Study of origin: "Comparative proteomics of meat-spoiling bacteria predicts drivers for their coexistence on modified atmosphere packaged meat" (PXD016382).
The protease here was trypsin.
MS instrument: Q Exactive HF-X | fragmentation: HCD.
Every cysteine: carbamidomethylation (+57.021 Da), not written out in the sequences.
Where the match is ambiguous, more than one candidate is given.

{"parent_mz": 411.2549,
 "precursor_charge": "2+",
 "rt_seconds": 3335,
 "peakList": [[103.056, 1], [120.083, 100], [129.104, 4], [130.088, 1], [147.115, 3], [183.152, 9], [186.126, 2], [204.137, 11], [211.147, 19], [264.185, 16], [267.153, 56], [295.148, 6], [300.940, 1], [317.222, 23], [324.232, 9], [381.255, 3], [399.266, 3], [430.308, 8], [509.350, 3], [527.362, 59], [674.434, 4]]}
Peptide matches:
#1 FFPLLGK (prob. 99%)
Precursor mass error: +12.8 ppm
Matched intensity: 98%
Backbone bonds with an ion: 6 of 6
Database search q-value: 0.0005
Protein's organism: Carnobacterium maltaromaticum
Peak identities:
ion	m/z
F immonium	120.083
y1-H2O	129.104
y1-NH3	130.088
y1	147.115
int PL-CO	183.152
y2-H2O	186.126
y2	204.137
int PL	211.147
y5(2+)	264.185
a2	267.153
b2	295.148
y3	317.222
int PLL	324.232
int PLLG	381.255
y4	430.308
y5	527.362
y6	674.434